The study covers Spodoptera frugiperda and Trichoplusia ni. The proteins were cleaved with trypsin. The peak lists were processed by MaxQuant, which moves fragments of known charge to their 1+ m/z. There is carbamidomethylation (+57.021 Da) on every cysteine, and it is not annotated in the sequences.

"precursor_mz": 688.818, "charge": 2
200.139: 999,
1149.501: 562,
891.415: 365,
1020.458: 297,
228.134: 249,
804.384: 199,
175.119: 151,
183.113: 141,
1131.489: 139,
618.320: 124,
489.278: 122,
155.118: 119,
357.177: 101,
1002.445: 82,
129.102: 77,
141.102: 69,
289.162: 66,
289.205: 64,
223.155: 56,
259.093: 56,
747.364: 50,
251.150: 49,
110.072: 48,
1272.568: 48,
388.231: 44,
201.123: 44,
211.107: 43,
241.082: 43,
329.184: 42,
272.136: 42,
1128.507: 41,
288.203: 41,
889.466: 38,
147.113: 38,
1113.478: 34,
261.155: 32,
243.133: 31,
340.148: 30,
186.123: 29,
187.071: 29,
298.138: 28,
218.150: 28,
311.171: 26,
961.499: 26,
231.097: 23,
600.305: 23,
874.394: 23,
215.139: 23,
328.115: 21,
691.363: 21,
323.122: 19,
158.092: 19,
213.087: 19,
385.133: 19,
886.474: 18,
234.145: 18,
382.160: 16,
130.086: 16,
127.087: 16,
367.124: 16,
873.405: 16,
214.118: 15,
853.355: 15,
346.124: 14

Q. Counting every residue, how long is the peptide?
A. 12 residues in total.

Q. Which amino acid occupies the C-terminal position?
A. Arginine, R.

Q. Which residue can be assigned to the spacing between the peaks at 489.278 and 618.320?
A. It works out to 129.042, which fits glutamate (E) (residue mass 129.043).

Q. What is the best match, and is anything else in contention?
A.
1. NIEESGEETVNR (prob. 99%)

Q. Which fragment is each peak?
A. 200.14 is a2 | 1149.50 is y10 | 891.42 is y8 | 1020.46 is y9 | 228.13 is b2 | 804.38 is y7 | 175.12 is y1 | 183.11 is int TV-H2O | 1131.49 is y10-H2O | 618.32 is y5 | 489.28 is y4 | 357.18 is b3 | 1002.45 is y9-H2O | 289.16 is y2 | 259.09 is int EE | 747.36 is y6 | 388.23 is y3 | 201.12 is int TV | 211.11 is b2-NH3 | 241.08 is int EE-H2O | 329.18 is a3 | 272.14 is y2-NH3 | 243.13 is int IE | 340.15 is b3-NH3 | 186.12 is int VN-CO | 187.07 is int GE | 231.10 is int ET | 600.31 is y5-H2O | 874.39 is y8-NH3 | 215.14 is int IE-CO | 328.12 is int EES-H2O | 158.09 is y1-NH3 | 213.09 is int ET-H2O | 873.41 is y8-H2O | 214.12 is int VN | 346.12 is int EES

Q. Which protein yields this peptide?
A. Inositol hexakisphosphate and diphosphoinositol-pentakisphosphate kinase (LOC118266837, A0A9R0E4Z7, Spodoptera frugiperda), residues 825 to 836; number of other genes with the same peptide: 2.

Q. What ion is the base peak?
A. Identity of m/z 200.139: a2 - the first 2 residues (NI), charge 1+, minus CO.